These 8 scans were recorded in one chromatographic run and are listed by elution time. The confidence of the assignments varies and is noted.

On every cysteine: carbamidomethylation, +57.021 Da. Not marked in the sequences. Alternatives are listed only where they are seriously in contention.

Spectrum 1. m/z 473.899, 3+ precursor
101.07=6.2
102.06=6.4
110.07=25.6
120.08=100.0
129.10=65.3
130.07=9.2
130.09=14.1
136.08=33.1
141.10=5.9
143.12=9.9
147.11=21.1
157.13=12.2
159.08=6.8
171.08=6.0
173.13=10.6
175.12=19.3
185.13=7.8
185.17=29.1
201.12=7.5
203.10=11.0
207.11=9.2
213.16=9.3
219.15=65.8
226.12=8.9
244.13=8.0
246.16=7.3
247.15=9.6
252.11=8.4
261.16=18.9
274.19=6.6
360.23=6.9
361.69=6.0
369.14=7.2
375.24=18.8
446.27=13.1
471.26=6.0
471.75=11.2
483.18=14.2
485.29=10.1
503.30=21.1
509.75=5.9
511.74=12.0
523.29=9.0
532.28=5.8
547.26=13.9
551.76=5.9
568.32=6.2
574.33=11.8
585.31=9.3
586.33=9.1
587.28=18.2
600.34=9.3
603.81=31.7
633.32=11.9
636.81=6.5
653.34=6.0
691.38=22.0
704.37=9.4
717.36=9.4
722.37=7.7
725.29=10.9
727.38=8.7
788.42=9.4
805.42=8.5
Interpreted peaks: 110.07: immonium H; 120.08: immonium F; 129.10: y1-H2O; 130.09: y1-NH3; 136.08: immonium Y; 147.11: y1; 219.15: a2; 244.13: y2-NH3; 247.15: b2; 252.11: internal-HN; 261.16: y2; 360.23: y3; 369.14: internal-ACH; 471.75: y8^2; 483.18: internal-ACHN; 523.29: y4; 551.76: y9^2; 587.28: y10^2; 636.81: y11^2; 691.38: y6; 805.42: y7
Best candidate: FVACHNPAYVNK (0.99)
Bond coverage: 10 of 11; Peptide ends: one end was not made by the enzyme

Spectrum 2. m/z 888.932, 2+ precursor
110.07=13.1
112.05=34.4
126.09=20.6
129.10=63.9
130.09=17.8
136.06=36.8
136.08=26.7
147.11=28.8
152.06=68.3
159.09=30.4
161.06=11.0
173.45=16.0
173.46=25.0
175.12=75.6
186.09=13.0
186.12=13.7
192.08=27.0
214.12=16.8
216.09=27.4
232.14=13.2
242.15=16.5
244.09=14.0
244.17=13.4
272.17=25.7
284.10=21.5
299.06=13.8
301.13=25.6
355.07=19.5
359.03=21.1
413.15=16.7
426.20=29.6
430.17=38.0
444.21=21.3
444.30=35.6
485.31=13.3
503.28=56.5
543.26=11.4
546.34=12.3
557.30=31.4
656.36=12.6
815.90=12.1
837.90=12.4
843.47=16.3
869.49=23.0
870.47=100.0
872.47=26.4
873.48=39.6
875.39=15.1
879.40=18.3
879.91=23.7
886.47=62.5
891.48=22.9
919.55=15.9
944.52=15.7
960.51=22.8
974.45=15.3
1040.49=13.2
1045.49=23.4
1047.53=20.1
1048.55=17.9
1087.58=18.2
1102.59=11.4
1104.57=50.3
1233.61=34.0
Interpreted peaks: 129.10: y1-H2O; 130.09: y1-NH3; 147.11: y1; 159.09: immonium W; 284.10: b2-NH3; 301.13: b2; 413.15: b3-NH3; 430.17: b3; 543.26: b4; 546.34: y5; 873.48: y8; 879.91: precursor-NH3^2; 960.51: y9; 1104.57: y11; 1233.61: y12
Best candidate: WNELEGSSPETTAARK picked at isotope +1 (0.99)
Bond coverage: 8 of 15

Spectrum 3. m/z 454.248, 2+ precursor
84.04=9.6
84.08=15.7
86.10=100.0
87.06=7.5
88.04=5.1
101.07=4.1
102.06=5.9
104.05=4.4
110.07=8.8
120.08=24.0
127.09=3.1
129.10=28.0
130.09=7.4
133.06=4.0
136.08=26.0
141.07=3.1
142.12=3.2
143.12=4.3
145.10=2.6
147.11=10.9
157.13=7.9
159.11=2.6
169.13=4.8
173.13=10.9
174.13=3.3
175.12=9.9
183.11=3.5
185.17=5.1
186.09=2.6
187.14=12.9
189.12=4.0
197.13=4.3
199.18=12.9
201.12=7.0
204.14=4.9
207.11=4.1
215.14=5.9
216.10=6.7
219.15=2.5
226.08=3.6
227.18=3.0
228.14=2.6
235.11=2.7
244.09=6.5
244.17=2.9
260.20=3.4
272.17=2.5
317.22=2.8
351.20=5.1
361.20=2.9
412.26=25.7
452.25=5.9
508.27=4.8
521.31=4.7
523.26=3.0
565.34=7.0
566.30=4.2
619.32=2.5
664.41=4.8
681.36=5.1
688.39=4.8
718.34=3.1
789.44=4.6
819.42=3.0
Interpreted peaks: 84.04: immonium Q-NH3; 84.08: immonium K-NH3; 86.10: immonium L/I; 88.04: immonium D; 101.07: a1; 120.08: immonium F; 129.10: y1-H2O; 130.09: y1-NH3; 147.11: y1; 204.14: y2; 216.10: a2; 226.08: b2-H2O; 244.09: b2; 351.20: y3; 452.25: y4; 565.34: y5; 664.41: y6
Best candidate: QDVITFGK (0.90)
Bond coverage: 6 of 7; Peptide ends: one end was not made by the enzyme

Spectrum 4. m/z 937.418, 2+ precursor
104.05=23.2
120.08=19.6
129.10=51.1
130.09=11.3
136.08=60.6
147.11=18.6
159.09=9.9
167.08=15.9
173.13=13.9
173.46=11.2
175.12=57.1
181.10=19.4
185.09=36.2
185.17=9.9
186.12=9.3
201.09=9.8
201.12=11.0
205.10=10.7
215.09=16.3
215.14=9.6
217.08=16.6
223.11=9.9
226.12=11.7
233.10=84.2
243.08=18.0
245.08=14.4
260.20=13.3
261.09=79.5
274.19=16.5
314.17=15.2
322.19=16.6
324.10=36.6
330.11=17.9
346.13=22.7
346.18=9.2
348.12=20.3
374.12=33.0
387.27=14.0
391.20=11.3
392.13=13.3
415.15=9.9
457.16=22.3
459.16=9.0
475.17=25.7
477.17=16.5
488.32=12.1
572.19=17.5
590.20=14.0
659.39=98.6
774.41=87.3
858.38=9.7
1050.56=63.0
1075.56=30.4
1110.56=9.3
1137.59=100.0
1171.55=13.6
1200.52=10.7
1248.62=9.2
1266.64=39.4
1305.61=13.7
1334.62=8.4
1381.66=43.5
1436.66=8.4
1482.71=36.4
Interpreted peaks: 129.10: y1-H2O; 130.09: y1-NH3; 136.08: immonium Y; 147.11: y1; 260.20: y2; 324.10: b2; 858.38: y7; 1171.55: y10; 1334.62: y11
Best candidate: YCITYALEHCADDIK picked at isotope +2 (0.60)

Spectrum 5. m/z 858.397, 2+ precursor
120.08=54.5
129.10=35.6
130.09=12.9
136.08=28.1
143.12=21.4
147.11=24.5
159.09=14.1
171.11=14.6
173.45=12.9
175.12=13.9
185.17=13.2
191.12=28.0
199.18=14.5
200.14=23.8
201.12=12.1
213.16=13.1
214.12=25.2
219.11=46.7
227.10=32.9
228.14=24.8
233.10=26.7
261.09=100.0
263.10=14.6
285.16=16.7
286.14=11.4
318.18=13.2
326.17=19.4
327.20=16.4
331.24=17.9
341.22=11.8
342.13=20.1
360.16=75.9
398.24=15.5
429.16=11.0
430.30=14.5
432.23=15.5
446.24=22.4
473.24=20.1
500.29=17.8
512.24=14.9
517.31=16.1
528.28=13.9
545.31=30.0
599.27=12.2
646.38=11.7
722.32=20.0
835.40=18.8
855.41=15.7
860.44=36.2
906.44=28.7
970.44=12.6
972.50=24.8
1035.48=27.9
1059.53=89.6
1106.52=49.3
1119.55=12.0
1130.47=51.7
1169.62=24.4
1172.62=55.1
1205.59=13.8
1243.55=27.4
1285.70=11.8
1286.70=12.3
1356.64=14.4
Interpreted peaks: no ion series assigned
Best candidate: none found

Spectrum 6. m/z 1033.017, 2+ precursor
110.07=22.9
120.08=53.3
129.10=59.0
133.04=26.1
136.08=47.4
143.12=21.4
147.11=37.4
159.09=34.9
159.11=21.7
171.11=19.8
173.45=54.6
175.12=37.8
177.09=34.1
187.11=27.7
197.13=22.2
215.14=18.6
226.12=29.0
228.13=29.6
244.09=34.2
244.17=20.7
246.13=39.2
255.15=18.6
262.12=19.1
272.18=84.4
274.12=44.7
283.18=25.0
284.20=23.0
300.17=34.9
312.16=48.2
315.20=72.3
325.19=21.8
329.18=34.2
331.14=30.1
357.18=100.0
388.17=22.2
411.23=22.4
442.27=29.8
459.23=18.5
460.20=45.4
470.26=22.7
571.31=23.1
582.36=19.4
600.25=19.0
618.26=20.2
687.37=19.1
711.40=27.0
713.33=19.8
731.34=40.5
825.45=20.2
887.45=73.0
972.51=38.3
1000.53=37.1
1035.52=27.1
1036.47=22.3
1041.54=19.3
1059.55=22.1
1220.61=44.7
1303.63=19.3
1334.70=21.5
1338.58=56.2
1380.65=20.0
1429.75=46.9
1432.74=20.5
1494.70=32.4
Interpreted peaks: 120.08: immonium F; 133.04: immonium C(cam); 143.12: a2; 171.11: b2; 177.09: y2; 228.13: b3; 244.09: internal-GGE; 283.18: internal-PGK; 329.18: a4; 357.18: b4; 442.27: a5; 470.26: b5; 571.31: b6; 582.36: internal-PGKLSV; 713.33: b7-H2O; 731.34: b7; 1220.61: y12-NH3; 1334.70: y13
Best candidate: LGGEITCPGKLSVENFSVSA (0.85)
Bond coverage: 7 of 19; Peptide ends: one end was not made by the enzyme

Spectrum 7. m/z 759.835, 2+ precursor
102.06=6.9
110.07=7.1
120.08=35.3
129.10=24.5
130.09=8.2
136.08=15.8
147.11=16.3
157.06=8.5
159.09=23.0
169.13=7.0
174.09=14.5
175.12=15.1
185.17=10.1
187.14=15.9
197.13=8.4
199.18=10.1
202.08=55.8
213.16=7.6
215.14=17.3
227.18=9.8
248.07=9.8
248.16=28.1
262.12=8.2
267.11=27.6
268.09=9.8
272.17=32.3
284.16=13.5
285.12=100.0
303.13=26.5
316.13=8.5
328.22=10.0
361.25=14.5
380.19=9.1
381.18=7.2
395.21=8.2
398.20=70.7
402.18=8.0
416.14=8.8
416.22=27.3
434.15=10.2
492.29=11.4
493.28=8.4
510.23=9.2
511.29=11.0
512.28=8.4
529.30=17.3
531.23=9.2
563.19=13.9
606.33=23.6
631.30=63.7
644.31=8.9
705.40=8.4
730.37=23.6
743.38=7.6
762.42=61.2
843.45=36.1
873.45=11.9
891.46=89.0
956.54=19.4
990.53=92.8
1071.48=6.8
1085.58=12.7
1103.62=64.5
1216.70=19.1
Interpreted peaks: 102.06: immonium E; 120.08: immonium F; 136.08: immonium Y; 159.09: immonium W; 175.12: y1; 262.12: b2; 395.21: y3; 510.23: y4; 1071.48: y9
Best candidate: FNWDGEFIN[Deamidated]GYR (0.55)

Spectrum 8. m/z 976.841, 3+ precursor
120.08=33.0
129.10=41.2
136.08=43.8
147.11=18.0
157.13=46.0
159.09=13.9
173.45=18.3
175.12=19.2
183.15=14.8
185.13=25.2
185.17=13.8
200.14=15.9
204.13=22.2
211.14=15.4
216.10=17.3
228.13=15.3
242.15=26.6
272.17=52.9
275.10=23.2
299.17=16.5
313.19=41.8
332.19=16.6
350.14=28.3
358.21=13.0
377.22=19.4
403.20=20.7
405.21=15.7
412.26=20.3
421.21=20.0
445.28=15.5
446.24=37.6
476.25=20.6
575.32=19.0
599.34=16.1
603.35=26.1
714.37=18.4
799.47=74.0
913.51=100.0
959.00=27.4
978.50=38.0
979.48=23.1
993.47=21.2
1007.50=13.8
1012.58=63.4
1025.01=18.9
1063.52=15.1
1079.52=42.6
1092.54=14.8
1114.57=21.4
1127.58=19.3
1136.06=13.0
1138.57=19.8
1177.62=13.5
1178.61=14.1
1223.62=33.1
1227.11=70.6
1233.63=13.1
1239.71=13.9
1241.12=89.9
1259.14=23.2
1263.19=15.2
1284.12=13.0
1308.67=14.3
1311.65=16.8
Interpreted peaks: 129.10: y1-H2O; 147.11: y1; 157.13: a2; 185.13: b2; 313.19: b3; 412.26: b4; 714.37: y6; 1063.52: y9; 1127.58: b22-H2O^2; 1138.57: y20^2; 1223.62: y22^2; 1259.14: y23^2; 1308.67: y24^2
Best candidate: ALQVAGLDITMINDVTPIPHN[Deamidated]GCRPPK (0.85)
Bond coverage: 8 of 26

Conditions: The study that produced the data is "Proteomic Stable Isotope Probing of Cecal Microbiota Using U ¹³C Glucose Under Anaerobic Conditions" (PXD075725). The sample: organism: mouse cecal microbiota; treatment: 100% U-13C glucose labelling; medium: deoxygenated M9 medium with 0.3 g/L sodium thioglycolate; setting: anaerobic incubation. Digestion was done with trypsin. The peptide ions were fragmented by HCD; the mass spectrometer was Orbitrap Fusion Lumos.